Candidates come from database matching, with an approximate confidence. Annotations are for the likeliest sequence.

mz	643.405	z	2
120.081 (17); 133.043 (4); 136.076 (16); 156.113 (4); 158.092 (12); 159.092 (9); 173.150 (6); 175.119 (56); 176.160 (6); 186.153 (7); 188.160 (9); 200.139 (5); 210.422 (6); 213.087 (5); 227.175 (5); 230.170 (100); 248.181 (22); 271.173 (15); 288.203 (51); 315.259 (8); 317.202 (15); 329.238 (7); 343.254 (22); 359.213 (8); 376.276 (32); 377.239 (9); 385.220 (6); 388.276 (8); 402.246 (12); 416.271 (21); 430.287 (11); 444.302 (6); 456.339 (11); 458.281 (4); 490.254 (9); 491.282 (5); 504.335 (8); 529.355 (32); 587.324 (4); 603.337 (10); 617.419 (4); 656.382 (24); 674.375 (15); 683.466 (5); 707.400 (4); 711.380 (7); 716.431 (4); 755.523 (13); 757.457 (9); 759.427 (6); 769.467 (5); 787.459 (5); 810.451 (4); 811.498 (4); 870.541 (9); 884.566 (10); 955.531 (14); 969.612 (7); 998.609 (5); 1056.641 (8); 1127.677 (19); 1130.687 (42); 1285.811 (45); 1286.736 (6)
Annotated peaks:
| m/z | ion |
|---|---|
| 175.12 | y1 +R |
| 288.20 | y2 +L |
| 402.25 | y3 +N |
| 757.46 | y6 +LLE |
| 870.54 | y7 +I |
| 969.61 | y8 +V |
| 317.20 | b1 +(tmt)-S |
| 416.27 | b2 +V |
| 529.36 | b3 +I |
| 755.52 | b5 +LL |
| 884.57 | b6 +E |
| 998.61 | b7 +N |
| 158.09 | y1-NH3 |
| 271.17 | y2-NH3 |
| 385.22 | y3-NH3 |
| 388.28 | a2 |
| 1285.81 | prec |
| 230.17 | whole tag |
Proposed peptides: {"(tmt)-SVILLENLR": "99%"}
Calculated monoisotopic mass: 1284.7968 Da
Explained intensity: 49%
Bond coverage: 7 of 8
Stretches of unproven order: none

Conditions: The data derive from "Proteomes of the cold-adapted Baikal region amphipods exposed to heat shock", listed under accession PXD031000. Conditions of this sample: organism: Eulimnogammarus verrucosus; material: whole body; mixed conditions: heat shock (24.6 °C, 24 h), control 6 °C before and after exposition, pooled reference. The protease used was trypsin. Instrument for these spectra: Q Exactive. Peaks come from MaxQuant's processed lists, in which most multiply charged fragments are given as 1+.